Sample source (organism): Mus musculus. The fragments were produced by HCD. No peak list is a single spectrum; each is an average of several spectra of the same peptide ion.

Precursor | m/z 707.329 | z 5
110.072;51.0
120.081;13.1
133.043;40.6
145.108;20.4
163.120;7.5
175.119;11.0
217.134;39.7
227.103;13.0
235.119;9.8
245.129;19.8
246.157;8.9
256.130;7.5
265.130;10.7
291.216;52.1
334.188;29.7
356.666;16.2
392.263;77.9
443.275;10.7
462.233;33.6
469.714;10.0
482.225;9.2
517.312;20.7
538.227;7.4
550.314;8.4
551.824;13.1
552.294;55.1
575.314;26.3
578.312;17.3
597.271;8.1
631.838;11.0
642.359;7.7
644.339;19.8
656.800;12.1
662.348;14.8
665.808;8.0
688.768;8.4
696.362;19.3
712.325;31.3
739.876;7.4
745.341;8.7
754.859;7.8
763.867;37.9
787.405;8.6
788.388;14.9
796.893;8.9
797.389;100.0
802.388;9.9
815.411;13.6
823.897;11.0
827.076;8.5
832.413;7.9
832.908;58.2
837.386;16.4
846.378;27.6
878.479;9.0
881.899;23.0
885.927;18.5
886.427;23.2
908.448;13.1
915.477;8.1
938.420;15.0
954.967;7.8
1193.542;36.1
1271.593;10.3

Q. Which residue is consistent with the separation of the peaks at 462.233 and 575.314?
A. Observed 113.081, residue mass 113.084, matched to leucine or isoleucine (L/I).

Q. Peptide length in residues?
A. Residue count: 27.

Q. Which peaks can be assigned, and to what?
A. 291.22 is y1 +K[+144.1021], 392.26 is y2 +T, 552.29 is y3 +C[+57.0215], 712.33 is y4 +C[+57.0215], 356.67 is y4++, 938.42 is y6 +PE, 469.71 is y6++, 1193.54 is y9 +PGT, 597.27 is y9++, 665.81 is y10++ +H, 763.87 is y12++ +PV, 885.93 is y14++ +PF, 246.16 is b1 +[+144.1021]-T, 462.23 is b3 +SE, 575.31 is b4 +L, 662.35 is b5 +S, 517.31 is b7++ +VK[+144.1021], 745.34 is b10++ +S[+79.9663]C[+57.0215]E, 846.38 is b12++ +SD, 881.90 is b13++ +A, 656.80 is y10-H2O++, 754.86 is y12-H2O++, 644.34 is b5-H2O, 551.82 is b8-H3PO4++, 631.84 is b9-H3PO4++, 696.36 is b10-H3PO4++, 739.88 is b11-H3PO4++, 797.39 is b12-H3PO4++, 832.91 is b13-H3PO4++, 954.97 is b15-H3PO4++, 217.13 is PF-CO internal, 227.10 is PE internal, 235.12 is HP internal, 245.13 is PF internal, 256.13 is PGT internal, 334.19 is PVH internal, 482.23 is PGTPE internal, 578.31 is PFPVH internal, 110.07 is imm H, 120.08 is imm F, 133.04 is imm C(cam), 145.11 is tag ion, 886.43 is y14++ 13C

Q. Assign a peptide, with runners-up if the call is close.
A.
1. [+144.1021]-TSELSVK[+144.1021]S[+79.9663]C[+57.0215]ESDAPFPVHPGTPEC[+57.0215]C[+57.0215]TK[+144.1021] (fairly confident)

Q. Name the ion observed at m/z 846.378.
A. For m/z 846.378, the assignment is b12++: the first 12 residues (TSELSVKSCESD), charge 2+.

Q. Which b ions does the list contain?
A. b1, b3, b4, b5, b7, b10, b12 and b13.

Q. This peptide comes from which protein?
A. Vitamin D-binding protein (Gc, P21614), residues 88 to 114.